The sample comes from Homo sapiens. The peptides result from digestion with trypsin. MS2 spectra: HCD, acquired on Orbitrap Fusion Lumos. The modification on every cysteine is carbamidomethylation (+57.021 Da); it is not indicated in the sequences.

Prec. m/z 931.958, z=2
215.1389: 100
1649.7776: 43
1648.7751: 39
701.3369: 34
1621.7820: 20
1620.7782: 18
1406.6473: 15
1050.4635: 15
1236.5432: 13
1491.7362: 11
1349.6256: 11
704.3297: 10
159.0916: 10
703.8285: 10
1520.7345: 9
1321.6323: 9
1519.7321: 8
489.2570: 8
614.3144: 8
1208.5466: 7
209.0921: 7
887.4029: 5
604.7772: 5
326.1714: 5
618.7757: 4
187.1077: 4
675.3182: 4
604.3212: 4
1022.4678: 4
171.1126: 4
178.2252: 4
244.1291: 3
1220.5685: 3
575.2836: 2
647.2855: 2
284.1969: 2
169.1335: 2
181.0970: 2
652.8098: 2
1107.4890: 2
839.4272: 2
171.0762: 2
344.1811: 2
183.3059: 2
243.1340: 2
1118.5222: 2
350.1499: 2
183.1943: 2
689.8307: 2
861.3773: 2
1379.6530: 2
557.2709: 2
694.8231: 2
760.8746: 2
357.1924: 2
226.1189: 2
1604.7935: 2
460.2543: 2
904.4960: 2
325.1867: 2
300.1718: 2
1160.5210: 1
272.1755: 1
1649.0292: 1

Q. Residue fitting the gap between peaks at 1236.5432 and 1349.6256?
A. The gap amounts to 113.0824; the matching residue is leucine or isoleucine (L/I) at residue mass 113.0841.

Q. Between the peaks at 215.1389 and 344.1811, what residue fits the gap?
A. The residue mass of glutamate (E) is 129.0426, which matches the gap of 129.0422.

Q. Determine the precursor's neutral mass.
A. 1861.901 Da, which is the difference m/z − 1.00728 multiplied by 2.

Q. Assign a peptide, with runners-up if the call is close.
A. AGFGRPDGEYWLGLEPV (secure)

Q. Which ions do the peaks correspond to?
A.
m/z 159.0916: immonium W
m/z 171.1126: int(LG)
m/z 215.1389: y2
m/z 243.1340: int(LE)
m/z 272.1755: int(WL-CO)
m/z 284.1969: int(LGL)
m/z 300.1718: int(WL)
m/z 326.1714: y3-H2O
m/z 344.1811: y3
m/z 350.1499: int(YW)
m/z 357.1924: int(WLG)
m/z 489.2570: b5
m/z 618.7757: b11(2+)
m/z 675.3182: b12(2+)
m/z 694.8231: b13-H2O(2+)
m/z 701.3369: b7
m/z 703.8285: b13(2+)
m/z 704.3297: b13(2+) 13C
m/z 887.4029: b9
m/z 1022.4678: a10
m/z 1050.4635: b10
m/z 1208.5466: a11
m/z 1236.5432: b11
m/z 1321.6323: a12
m/z 1349.6256: b12
m/z 1406.6473: b13
m/z 1491.7362: a14
m/z 1519.7321: b14
m/z 1520.7345: b14 13C
m/z 1620.7782: a15
m/z 1621.7820: a15 13C
m/z 1648.7751: b15
m/z 1649.7776: b15 13C

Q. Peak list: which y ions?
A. y2 and y3.